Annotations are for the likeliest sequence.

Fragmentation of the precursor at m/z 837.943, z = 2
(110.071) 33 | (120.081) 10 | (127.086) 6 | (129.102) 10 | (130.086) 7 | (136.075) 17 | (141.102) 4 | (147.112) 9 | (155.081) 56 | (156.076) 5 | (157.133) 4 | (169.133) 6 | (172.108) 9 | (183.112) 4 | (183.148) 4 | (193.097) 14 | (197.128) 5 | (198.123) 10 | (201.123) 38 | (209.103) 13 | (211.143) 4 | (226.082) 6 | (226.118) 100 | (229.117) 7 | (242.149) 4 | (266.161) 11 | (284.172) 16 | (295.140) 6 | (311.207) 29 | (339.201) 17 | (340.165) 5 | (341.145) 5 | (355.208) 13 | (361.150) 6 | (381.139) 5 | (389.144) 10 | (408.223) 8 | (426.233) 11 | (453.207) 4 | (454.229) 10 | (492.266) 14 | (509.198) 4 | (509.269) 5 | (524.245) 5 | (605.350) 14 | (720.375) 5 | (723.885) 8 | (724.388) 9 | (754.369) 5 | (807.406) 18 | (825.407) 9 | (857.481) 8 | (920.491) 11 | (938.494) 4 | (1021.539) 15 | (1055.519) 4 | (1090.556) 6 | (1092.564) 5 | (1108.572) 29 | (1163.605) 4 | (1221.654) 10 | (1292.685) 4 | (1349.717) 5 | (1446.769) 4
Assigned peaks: immonium H (110.071); y1-H2O (129.102); y1-NH3 (130.086); y1 (147.112); a2 (201.123); int(PGA) (226.118); b2 (229.117); int(GAL) (242.149); y2-H2O (266.161); y2 (284.172); int(LPGA) (339.201); y3 (355.208); a5 (426.233); int(SDLH) (453.207); b5 (454.229); y4 (492.266); y5 (605.350); y6 (720.375); y14++ (723.885); y14++ 13C (724.388); y7 (807.406); y8 (920.491); y9 (1021.539); y10-H2O (1090.556); y10 (1108.572); y11 (1221.654); y12 (1292.685); y13 (1349.717); y14 (1446.769)
Shortlist:
  DLPGALSTLSDLHAHK, probability 99%
PTMs: none; Molecular formula: C73H119N21O24; Cleavages seen: 14 of 15; Order not shown by the fragments: D1-L2

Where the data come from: The sample originates from Rattus norvegicus. Experimental condition: method: nanoLC-MS/MS, data-dependent acquisition, label-free. Digestion protease: trypsin.